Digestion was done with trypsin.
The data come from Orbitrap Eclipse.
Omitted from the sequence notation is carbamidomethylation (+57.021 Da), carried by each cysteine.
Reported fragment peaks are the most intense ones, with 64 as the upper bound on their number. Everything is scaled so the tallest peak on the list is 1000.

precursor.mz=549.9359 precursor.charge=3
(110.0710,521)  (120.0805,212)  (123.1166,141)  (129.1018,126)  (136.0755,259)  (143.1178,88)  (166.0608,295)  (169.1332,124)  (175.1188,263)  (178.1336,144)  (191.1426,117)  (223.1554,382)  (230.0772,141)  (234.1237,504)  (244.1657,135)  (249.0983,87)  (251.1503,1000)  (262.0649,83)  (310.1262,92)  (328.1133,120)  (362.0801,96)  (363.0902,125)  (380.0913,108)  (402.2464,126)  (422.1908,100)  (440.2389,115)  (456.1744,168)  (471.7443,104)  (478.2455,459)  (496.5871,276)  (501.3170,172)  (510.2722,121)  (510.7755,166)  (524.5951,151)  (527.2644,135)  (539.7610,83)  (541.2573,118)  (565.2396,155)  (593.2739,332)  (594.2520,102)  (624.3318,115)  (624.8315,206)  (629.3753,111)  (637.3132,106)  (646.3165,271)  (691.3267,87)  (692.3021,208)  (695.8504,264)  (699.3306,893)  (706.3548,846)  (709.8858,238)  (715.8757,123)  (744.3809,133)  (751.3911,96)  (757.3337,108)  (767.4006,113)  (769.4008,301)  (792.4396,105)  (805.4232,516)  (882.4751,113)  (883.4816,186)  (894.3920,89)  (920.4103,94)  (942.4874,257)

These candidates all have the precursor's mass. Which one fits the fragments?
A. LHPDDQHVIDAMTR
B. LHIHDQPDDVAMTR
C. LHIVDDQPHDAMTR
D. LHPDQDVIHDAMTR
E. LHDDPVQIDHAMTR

Choice A (LHPDDQHVIDAMTR). b and y ions matched in the spectrum: 10 for A, 5 for B, 5 for C, 7 for D and 4 for E.

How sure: high
What each peak is:
175.1188,y1
478.2455,y4
593.2739,y5
706.3548,y6
805.4232,y7
942.4874,y8
471.7443,y8++
699.3306,y12++
251.1503,b2
422.1908,b7++
527.2644,y9-NH3++
223.1554,a2
328.1133,internal PDD
456.1744,internal PDDQ
692.3021,internal PDDQHV
110.0710,imm(H)